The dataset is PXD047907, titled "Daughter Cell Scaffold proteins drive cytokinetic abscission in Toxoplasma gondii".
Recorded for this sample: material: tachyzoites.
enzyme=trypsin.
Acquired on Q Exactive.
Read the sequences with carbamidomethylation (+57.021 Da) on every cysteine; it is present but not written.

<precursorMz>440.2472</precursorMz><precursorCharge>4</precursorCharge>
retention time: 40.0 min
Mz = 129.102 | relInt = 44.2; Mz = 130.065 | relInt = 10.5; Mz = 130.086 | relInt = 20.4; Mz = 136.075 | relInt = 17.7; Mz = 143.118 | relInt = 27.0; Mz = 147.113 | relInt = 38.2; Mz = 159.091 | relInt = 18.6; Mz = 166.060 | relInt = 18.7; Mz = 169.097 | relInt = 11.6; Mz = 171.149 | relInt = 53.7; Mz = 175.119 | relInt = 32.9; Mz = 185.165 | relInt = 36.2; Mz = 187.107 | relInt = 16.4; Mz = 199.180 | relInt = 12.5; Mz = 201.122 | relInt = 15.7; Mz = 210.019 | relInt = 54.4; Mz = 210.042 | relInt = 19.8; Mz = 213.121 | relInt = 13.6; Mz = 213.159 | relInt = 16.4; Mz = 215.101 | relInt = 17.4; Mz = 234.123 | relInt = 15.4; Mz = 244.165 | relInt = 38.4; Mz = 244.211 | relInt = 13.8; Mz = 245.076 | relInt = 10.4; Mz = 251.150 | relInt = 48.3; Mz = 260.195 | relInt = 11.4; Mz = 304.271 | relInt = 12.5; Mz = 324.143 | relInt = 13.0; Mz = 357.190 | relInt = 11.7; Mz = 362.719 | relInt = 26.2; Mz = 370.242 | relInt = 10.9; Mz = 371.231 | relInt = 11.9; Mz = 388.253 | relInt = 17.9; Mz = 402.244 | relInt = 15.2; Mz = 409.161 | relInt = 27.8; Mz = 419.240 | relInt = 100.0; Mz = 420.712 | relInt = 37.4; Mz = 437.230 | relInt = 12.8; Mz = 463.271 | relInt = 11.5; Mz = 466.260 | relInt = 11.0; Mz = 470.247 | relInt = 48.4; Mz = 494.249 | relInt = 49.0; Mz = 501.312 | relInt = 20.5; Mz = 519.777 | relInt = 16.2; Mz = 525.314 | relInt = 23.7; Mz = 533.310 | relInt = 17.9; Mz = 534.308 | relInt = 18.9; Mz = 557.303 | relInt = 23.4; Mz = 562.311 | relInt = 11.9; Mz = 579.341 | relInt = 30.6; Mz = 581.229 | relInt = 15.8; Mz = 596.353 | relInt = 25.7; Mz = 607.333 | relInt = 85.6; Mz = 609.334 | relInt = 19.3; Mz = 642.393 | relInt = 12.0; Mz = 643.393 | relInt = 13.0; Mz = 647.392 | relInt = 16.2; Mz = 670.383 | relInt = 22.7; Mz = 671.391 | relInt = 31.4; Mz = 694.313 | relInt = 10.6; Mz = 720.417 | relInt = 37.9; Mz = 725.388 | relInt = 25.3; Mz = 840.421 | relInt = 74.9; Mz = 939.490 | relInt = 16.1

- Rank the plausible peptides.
  #1 IHWGLLVVDEAHQLK	99%

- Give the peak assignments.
  - y1-H2O, 129.102
- y1-NH3, 130.086
- y1, 147.113
- Imm-W, 159.091
- b2, 251.150
- y2, 260.195
- int(WGL), 357.190
- y3-H2O, 370.242
- y3-NH3, 371.231
- y3, 388.253
- y7^2, 420.712
- b3, 437.230
- y8^2, 470.247
- b4, 494.249
- y9^2, 519.777
- y4, 525.314
- a5, 579.341
- y5, 596.353
- b5, 607.333
- b6, 720.417
- y6, 725.388
- y7, 840.421
- y8, 939.490

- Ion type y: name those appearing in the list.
  y1, y2, y3, y4, y5, y6, y7, y8 and y9.